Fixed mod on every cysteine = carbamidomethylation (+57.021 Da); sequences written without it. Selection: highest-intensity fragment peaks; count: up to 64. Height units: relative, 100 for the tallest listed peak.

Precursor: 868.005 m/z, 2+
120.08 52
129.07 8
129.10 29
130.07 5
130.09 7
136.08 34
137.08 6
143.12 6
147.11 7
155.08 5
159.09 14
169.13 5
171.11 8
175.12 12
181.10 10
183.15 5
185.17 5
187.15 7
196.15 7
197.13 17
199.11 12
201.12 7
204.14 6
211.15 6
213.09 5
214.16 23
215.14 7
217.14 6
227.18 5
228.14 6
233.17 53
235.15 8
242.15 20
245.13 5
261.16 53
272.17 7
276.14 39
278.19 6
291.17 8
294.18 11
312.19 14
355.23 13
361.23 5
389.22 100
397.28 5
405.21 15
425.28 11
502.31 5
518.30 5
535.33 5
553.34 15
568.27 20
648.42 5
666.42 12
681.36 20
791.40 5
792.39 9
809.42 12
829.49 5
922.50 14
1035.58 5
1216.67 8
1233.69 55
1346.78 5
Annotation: 389.22: b3 | 1233.69: y11 | 261.16: b2 | 233.17: a2 | 120.08: imm(F) | 276.14: internal FQ | 136.08: imm(Y) | 129.10: y1-H2O | 214.16: internal QI-CO | 568.27: y5 | 681.36: y6 | 242.15: internal QI | 197.13: internal TI-H2O | 405.21: y4 | 553.34: internal PTILQ | 312.19: internal IPT | 922.50: y8 | 355.23: internal ILQ | 666.42: internal PTILQL | 809.42: y7 | 199.11: internal PT | 294.18: internal IPT-H2O | 425.28: internal IPTI | 181.10: internal PT-H2O | 792.39: y7-NH3 | 1216.67: y11-NH3 | 291.17: y3 | 171.11: internal PT-CO | 187.15: internal TI-CO | 130.09: y1-NH3 | 215.14: internal TI | 147.11: y1 | 204.14: y2 | 211.15: internal IP | 361.23: a3 | 518.30: y9^2 | 502.31: b4 | 183.15: internal IP-CO | 227.18: internal IL | 1346.78: y12 | 791.40: y7-H2O | 1035.58: y9
Best candidate: IFQIPTILQLYNSGK
Match probability: 90%
Lower-ranked matches: none
Formula: C82H131N19O22
Intensity explained: 84%
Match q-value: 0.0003
Source protein: Putative gluconeogenesis factor (KsCSTR_28560, A0A2C9CKJ5)
Protein positions: 216-230
Taxon: Kuenenia stuttgartiensis

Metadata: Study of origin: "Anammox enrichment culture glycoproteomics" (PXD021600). Species listed for the study: Candidatus Kuenenia stuttgartensis and Candidatus Brocadia sapporoensis. Sample details: material: enrichment culture biomass. The sample was digested using trypsin. Peptides were fragmented with HCD and the spectra were recorded on Q Exactive.